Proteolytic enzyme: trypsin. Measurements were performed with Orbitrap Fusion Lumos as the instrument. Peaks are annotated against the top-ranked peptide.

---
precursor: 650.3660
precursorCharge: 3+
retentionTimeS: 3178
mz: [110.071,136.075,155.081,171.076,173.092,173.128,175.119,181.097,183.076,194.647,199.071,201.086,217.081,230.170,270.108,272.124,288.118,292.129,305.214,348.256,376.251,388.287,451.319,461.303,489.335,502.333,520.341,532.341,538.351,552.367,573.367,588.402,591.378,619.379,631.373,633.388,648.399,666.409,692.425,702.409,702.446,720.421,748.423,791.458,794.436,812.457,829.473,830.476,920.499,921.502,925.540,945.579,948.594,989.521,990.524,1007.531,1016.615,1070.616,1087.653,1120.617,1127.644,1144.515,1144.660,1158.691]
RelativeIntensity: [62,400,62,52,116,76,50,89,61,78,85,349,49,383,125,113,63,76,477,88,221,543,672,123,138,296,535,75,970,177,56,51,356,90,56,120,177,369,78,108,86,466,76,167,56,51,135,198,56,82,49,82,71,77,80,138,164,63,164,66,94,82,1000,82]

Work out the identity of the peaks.
136.075 (Imm-Y), 173.092 (AE-CO internal), 183.076 (AE-H2O internal), 199.071 (ES-H2O internal), 201.086 (AE internal), 217.081 (ES internal), 270.108 (AES-H2O internal), 272.124 (AEA internal), 288.118 (AES internal), 292.129 (YQ internal), 305.214 (intact tag), 451.319 (y1), 502.333 (b2-H2O), 520.341 (b2), 538.351 (y2), 573.367 (b3-H2O), 591.378 (b3), 633.388 (K[+304.2071]AE internal), 648.399 (y3-H2O), 666.409 (y3), 692.425 (a4), 702.409 (b4-H2O), 720.421 (b4), 791.458 (b5), 829.473 (y4), 920.499 (b6), 989.521 (b7-H2O), 990.524 (b7-H2O iso1), 1007.531 (b7), 1120.617 (b8)

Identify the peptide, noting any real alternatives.
SK[+304.2071]AEAESLYQSK[+304.2071]
Probability correct: 0.99

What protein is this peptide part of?
Keratin, type II cytoskeletal 1 (KRT1, P04264, Homo sapiens), residues 365 to 376.

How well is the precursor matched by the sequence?
That is an error of 0.0 ppm, since the calculated m/z is 650.3660.